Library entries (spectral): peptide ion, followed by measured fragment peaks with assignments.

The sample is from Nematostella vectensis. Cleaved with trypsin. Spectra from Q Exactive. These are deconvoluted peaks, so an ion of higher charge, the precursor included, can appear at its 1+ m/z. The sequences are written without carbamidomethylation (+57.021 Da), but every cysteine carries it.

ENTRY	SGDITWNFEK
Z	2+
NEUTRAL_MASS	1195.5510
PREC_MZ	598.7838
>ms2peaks
84.045 ... 8 immonium E-H2O
84.081 ... 16 immonium K-NH3
86.097 ... 55 immonium L/I
102.055 ... 7 immonium E
110.072 ... 12
117.066 ... 13 a2
120.081 ... 8 immonium F
129.102 ... 33 y1-H2O
130.065 ... 22
130.086 ... 8 y1-NH3
136.076 ... 18
145.061 ... 32 b2
147.113 ... 17 y1
159.077 ... 6
159.092 ... 13 immonium W
159.112 ... 11
173.056 ... 7 GD internal
175.119 ... 5
183.149 ... 12
187.072 ... 9
187.108 ... 5
188.103 ... 9
200.139 ... 5
201.123 ... 23 DI-CO internal
211.144 ... 5
218.150 ... 3
228.135 ... 3
229.117 ... 3 DI internal
258.144 ... 7 y2-H2O
260.088 ... 100 b3
272.171 ... 3
275.171 ... 9
276.155 ... 6 y2
288.133 ... 6 TW internal
298.176 ... 3
301.129 ... 5 WN internal
330.165 ... 5 DIT internal
345.177 ... 15
364.695 ... 6
370.187 ... 3
378.691 ... 9
386.215 ... 7
402.179 ... 3 TWN internal
423.224 ... 14 y3
438.235 ... 13
499.300 ... 11
537.265 ... 19 y4
567.277 ... 6
612.381 ... 9
659.326 ... 22
668.323 ... 18
670.308 ... 4
723.346 ... 33 y5
725.462 ... 9
739.363 ... 32
796.501 ... 5
824.394 ... 79 y6
838.427 ... 7
869.462 ... 5
883.538 ... 8
925.464 ... 21
937.476 ... 23 y7
956.492 ... 5
1052.505 ... 3 y8
Est. probability: 99%

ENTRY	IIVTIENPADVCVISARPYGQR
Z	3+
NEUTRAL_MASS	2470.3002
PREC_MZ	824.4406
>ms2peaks
173.129 ... 1 VT-CO internal
175.119 ... 3 y1
183.112 ... 1 VT-H2O internal
185.165 ... 2 IV-CO internal
187.144 ... 4 TI-CO internal
199.180 ... 28 a2
201.123 ... 5 VT internal
213.160 ... 2 IV internal
215.139 ... 3 TI internal
227.175 ... 31 b2
243.133 ... 2 IE internal
284.124 ... 1 PAD internal
296.197 ... 9 IVT-H2O internal
310.213 ... 2
314.207 ... 4 IVT internal
326.244 ... 6 b3
328.222 ... 2
330.128 ... 2
344.181 ... 2 TIE internal
399.296 ... 1 a4
409.281 ... 14 b4-H2O
423.297 ... 3
427.291 ... 8 b4
443.254 ... 2
522.365 ... 4 b5-H2O
556.337 ... 1
620.314 ... 4 y5
661.326 ... 1
917.464 ... 3 y8-NH3
921.449 ... 3
962.430 ... 5
1014.508 ... 1 y18-NH3++
1030.541 ... 2 y9-NH3
1075.526 ... 4
1077.532 ... 2
1188.531 ... 2
1203.575 ... 2
1205.594 ... 1
1289.653 ... 1
1306.670 ... 4 y11
1368.748 ... 3
1405.734 ... 49 y12
1503.743 ... 1 y13-NH3
1520.763 ... 7 y13
1591.798 ... 6 y14
1647.862 ... 11
1670.830 ... 6 y15-H2O
1688.850 ... 100 y15
1768.845 ... 1
1785.875 ... 7 y16-NH3
1802.892 ... 67 y16
1853.956 ... 4
1913.922 ... 23 y17-H2O
1931.935 ... 100 y17
1942.903 ... 6
2045.018 ... 46 y18
2102.032 ... 2
2129.048 ... 7 y19-NH3
2146.067 ... 96 y19
2155.088 ... 1
2227.118 ... 8 y20-H2O
2245.135 ... 88 y20
2358.237 ... 2 y21
2473.259 ... 5
Est. probability: 99%